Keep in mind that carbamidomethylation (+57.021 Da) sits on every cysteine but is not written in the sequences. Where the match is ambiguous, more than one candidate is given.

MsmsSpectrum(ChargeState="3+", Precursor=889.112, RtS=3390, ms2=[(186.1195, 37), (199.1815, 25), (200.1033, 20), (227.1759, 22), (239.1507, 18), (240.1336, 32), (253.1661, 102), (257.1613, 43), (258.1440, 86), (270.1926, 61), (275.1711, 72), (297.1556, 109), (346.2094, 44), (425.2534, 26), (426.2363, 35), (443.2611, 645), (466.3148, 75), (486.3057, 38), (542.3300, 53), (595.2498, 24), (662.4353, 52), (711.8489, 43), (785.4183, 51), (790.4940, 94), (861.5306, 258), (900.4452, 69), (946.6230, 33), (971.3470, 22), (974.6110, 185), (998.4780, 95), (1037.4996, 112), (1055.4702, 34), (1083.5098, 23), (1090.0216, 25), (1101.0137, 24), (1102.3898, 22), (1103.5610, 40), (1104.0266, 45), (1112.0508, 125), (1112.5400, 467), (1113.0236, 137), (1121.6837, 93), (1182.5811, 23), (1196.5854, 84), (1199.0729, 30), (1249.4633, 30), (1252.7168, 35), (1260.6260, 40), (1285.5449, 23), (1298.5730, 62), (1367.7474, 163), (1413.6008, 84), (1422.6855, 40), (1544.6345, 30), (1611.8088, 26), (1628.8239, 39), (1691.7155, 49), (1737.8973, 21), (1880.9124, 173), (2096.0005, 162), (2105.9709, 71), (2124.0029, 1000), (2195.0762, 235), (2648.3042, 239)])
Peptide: IRPVPVQALFMDCTHDNEVPAQK
Certainty: high
Formula: C116H185N33O35S2 | From protein: Glycogen debranching enzyme (SMACR_01428, A0A8S8ZXT7) | Residues: 673-695 | Neutral mass: 2664.314 Da | Residues whose order the peaks leave open: I1-R2, P3-V4, P5-V6, C13-T14, N17-E18, Q22-K23
Ion assignments: 200.1033: internal-QA, 253.1661: b2-NH3, 257.1613: y2-H2O, 258.1440: y2-NH3, 270.1926: b2, 275.1711: y2, 297.1556: internal-PAQ, 346.2094: y3, 425.2534: y4-H2O, 426.2363: y4-NH3, 443.2611: y4, 466.3148: b4, 542.3300: y5, 662.4353: b6, 785.4183: y7, 790.4940: b7, 861.5306: b8, 900.4452: y8, 946.6230: a9, 974.6110: b9, 1037.4996: y9, 1112.0508: b19++, 1121.6837: b10, 1252.7168: b11, 1298.5730: y11, 1367.7474: b12, 1413.6008: y12, 1544.6345: y13, 1611.8088: b14-NH3, 1628.8239: b14, 1691.7155: y14, 1880.9124: b16, 2096.0005: a18, 2105.9709: b18-H2O, 2124.0029: b18

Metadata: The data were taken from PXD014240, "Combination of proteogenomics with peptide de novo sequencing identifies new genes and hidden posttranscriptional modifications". Species sampled: Sordaria macrospora. The sample: strain: R19027 (wild type); genotype: wild type; genome: PRJNA391581; material: mycelium; time: 7 days; medium: BMM liquid medium; method: trypsin digestion, pH 8. The proteins underwent trypsin digestion.